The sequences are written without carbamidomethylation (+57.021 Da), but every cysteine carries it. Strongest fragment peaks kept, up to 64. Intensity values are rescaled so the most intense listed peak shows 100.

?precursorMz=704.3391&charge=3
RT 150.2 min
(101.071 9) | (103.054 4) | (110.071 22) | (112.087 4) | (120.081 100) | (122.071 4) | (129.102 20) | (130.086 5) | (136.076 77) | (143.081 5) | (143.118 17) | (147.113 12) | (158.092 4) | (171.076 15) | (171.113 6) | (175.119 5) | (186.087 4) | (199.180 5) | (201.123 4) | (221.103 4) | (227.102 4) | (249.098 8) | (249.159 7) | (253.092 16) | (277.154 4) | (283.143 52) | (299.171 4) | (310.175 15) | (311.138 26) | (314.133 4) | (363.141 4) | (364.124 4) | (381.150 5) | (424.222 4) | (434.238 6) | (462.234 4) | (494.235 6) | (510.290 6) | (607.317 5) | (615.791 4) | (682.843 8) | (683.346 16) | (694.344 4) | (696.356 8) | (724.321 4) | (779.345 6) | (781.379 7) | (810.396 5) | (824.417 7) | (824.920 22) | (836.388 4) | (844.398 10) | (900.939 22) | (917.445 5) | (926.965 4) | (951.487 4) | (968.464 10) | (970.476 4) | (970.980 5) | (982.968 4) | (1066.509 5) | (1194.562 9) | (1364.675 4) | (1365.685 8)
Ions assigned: 147.11 (y1 +K), 310.18 (y2 +Y), 510.29 (y4 +SI), 696.36 (y6 +AD), 810.40 (y7 +N), 968.46 (y9 +SA), 1194.56 (y11 +PE), 844.40 (y15++), 900.94 (y16++ +I), 311.14 (b2 +FY), 424.22 (b3 +I), 917.45 (b7), 615.79 (b10++ +PES), 129.10 (y1-H2O), 130.09 (y1-NH3), 779.35 (y14-NH3++), 283.14 (a2), 158.09 (int. AN-CO), 186.09 (int. AN), 201.12 (int. SI), 227.10 (int. PE), 249.16 (int. YI-CO), 253.09 (int. HD), 277.15 (int. YI), 314.13 (int. PES), 381.15 (int. QHD), 494.24 (int. LQHD), 101.07 (immonium Q), 110.07 (immonium H), 120.08 (immonium F), 136.08 (immonium Y)
Sequences that fit: {"FYILQHDPESANADSIYK": "99%"}
Mods: none
Calculated mass: 2110.0007 Da
Precursor mass error: -2.5 ppm
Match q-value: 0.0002
Protein match: BMA-GLOD-4 (Bma-glod-4, A0A0K0J536)
Organism: Brugia malayi

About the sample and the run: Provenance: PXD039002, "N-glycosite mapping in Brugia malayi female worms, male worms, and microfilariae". In terms of species, the sample is from Brugia malayi. Conditions of this sample: material: whole worms; time: adult male; treatment: PNGase F deglycosylation in 18O water; extract: total tryptic peptides (no enrichment). Protease for the digest: trypsin. Spectra from Q Exactive.